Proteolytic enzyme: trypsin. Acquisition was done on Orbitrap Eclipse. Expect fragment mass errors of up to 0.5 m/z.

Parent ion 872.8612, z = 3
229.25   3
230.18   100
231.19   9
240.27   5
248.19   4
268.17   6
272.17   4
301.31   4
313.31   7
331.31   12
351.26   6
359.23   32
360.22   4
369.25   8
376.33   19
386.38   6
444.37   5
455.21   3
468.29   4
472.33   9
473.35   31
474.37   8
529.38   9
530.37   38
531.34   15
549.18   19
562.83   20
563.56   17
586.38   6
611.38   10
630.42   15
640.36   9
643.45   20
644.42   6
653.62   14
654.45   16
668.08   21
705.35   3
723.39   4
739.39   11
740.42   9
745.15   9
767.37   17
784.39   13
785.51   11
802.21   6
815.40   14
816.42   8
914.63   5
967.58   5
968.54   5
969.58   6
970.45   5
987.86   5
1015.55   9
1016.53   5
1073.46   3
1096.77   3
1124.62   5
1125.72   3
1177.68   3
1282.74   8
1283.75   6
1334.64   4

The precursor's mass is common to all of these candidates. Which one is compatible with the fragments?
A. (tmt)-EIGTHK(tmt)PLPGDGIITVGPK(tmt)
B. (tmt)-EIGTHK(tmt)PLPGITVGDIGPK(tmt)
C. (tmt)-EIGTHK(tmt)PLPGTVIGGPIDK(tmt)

(tmt)-EIGTHK(tmt)PLPGITVGDIGPK(tmt), choice B.

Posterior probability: 99%
Peak identities: a1 (331.31), b1 (359.23), b1 M+1 (360.22), y1 (376.33), a2 (444.37), b2 (472.33), y2 (473.35), y2 M+1 (474.37), b3 (529.38), y3 (530.37), y3 M+1 (531.34), b6^2+ (562.83), b7^2+ (611.38), b4 (630.42), y4 (643.45), y4 M+1 (644.42), b8^2+ (668.08), a5 (739.39), b10^2+ (745.15), b5 (767.37), y6 (815.40), y6 M+1 (816.42), y7 (914.63), y8 (1015.55), y8 M+1 (1016.53), y17^2+ (1073.46), b6 (1124.62), b6 M+1 (1125.72), y11 (1282.74), y11 M+1 (1283.75)